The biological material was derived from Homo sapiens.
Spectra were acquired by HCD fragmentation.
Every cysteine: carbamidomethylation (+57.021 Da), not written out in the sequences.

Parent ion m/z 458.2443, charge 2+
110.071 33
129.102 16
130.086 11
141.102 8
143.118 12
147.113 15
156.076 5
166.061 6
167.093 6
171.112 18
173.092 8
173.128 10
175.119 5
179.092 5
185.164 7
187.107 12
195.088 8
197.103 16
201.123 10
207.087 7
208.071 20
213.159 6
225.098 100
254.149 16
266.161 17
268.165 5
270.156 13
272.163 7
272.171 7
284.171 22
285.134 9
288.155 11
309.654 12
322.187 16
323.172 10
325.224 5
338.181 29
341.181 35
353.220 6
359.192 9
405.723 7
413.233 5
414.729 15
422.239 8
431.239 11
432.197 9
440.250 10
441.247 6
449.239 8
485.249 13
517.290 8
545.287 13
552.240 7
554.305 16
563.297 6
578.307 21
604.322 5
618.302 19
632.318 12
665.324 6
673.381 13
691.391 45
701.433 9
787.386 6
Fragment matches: 147.113 (y1 +K) | 284.171 (y2 +H) | 431.239 (y3 +F) | 578.307 (y4 +F) | 691.391 (y5 +L) | 414.729 (y6^2 +H) | 225.098 (b2 +SH) | 338.181 (b3 +L) | 485.249 (b4 +F) | 632.318 (b5 +F) | 129.102 (y1-18) | 130.086 (y1-17) | 266.161 (y2-18) | 207.087 (b2-18) | 197.103 (a2) | 604.322 (a5) | 449.239 (precursor-18^2) | 285.134 (internal-FH) | 545.287 (internal-HLFF) | 110.071 (imm. H)
Proposed peptides:
1. SHLFFHK (prob. 0.99)
PTMs: none | Calculated monoisotopic mass: 914.4763 Da | Precursor error: -2.4 ppm | Intensity explained: 49% | Backbone bonds with an ion: 6 of 6 | Species: Homo sapiens